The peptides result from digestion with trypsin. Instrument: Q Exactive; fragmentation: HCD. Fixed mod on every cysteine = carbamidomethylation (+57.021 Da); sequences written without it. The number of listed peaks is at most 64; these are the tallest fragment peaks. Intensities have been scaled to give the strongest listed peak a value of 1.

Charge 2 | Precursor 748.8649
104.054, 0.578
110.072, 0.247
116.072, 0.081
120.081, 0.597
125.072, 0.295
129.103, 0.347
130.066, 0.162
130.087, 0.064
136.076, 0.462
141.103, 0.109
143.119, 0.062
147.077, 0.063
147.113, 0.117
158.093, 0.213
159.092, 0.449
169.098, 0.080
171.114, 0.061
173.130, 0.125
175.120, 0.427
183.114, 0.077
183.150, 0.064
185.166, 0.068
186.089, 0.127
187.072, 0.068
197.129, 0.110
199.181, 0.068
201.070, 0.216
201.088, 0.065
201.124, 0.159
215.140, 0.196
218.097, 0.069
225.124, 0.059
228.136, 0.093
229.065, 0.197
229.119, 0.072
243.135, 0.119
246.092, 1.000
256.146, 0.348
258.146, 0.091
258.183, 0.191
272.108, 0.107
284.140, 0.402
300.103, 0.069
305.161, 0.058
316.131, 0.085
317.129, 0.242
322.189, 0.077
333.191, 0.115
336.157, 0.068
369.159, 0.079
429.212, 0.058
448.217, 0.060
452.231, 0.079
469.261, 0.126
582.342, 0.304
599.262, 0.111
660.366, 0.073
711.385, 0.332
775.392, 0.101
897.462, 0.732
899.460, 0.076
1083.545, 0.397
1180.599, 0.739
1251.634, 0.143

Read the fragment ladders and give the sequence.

The precursor appears at m/z 748.8649 with charge 2+; its neutral mass is 1495.715 Da.

y ladder, read from the C-terminal end, beginning with water plus a proton (19.018):
y1 175.120: +156.102 = R
y2 322.189: +147.069 = F
y3 469.261: +147.072 = F
y4 582.342: +113.081 = L/I
y5 711.385: +129.043 = E
y6 897.462: +186.077 = W
y7 1083.545: +186.083 = W
y8 1180.599: +97.054 = P
y9 1251.634: +71.035 = A
Last y ion to whole peptide (MH+): 245.09 = maybe M + N; order not shown

b series read N-terminus first; origin at a proton (1.007):
b2 246.092: +245.085 = maybe M + N; order not shown
b3 317.129: +71.037 = A

Result: [245.085 Da]APWWELFFR, incomplete where a mass is shown. L = Leu or Ile.

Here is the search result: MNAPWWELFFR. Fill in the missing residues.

MN weighs 245.083, for the gap of 245.085.
Calculated mass 1495.707 Da; observed 1495.715 Da.

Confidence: 0.99
Labelled peaks: M immonium (104.054), F immonium (120.081), AP-CO internal (141.103), y1-NH3 (158.093), W immonium (159.092), AP internal (169.098), y1 (175.120), NA internal (186.089), EL-CO internal (215.140), a2 (218.097), EL-H2O internal (225.124), b2-NH3 (229.065), EL internal (243.135), b2 (246.092), PW-CO internal (256.146), PW internal (284.140), b3-NH3 (300.103), y2-NH3 (305.161), WE internal (316.131), b3 (317.129), y2 (322.189), WEL internal (429.212), y3-NH3 (452.231), y3 (469.261), y4 (582.342), PWWE internal (599.262), y5 (711.385), y6 (897.462), y7 (1083.545), y8 (1180.599), y9 (1251.634)